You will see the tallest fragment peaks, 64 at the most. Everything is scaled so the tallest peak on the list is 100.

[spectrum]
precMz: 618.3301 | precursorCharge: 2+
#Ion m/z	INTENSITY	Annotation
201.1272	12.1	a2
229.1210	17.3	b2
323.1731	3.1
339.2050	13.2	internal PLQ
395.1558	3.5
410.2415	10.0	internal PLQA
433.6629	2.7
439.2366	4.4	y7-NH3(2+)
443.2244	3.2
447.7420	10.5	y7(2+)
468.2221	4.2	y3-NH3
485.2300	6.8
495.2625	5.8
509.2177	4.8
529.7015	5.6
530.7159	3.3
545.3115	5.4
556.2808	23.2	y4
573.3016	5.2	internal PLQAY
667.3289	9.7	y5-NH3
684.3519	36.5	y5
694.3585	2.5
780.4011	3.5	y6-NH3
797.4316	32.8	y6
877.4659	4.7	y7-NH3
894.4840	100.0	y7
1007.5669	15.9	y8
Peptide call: VELPLQAYFR
Certainty: 99%
Also possible: n/a
Modifications: none | Elemental formula: C59H90N14O15 | Explained intensity: 87% | Measured neutral mass: 1234.646 Da | Order taken from the database: V1-E2, A7-R10

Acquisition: Cleaved with trypsin.